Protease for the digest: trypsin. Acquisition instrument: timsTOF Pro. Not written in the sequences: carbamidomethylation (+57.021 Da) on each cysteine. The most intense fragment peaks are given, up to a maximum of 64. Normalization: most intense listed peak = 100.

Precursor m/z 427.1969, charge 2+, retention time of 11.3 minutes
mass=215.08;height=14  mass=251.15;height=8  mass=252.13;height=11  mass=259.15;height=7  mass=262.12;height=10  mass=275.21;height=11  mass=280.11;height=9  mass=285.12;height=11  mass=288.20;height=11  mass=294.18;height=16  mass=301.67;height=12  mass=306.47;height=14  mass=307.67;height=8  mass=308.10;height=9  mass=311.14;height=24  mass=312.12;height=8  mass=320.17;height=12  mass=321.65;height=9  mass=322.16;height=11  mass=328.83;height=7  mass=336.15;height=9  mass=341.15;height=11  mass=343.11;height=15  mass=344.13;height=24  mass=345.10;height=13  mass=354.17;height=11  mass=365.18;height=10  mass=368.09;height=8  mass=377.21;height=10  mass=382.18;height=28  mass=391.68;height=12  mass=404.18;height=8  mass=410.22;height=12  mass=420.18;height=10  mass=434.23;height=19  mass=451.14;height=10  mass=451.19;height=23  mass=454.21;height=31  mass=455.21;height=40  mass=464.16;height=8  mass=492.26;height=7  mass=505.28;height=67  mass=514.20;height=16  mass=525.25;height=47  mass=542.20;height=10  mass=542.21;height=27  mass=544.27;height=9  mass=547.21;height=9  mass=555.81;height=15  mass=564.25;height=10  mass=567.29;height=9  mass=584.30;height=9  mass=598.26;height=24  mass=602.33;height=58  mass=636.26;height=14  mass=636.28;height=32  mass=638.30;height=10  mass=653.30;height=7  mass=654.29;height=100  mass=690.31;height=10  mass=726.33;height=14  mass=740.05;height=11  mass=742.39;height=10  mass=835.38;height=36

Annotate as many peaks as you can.
294.18 -> y2 | 311.14 -> b3-H2O | 312.12 -> b3-NH3 | 382.18 -> b4-H2O | 454.21 -> y3 | 525.25 -> y4 | 542.21 -> b5-H2O | 636.28 -> y5-H2O | 654.29 -> y5

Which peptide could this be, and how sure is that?
- QAEACFK [98%]

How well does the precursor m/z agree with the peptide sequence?
We calculate m/z 427.1973, so the error is -0.9 ppm.

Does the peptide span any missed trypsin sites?
None present.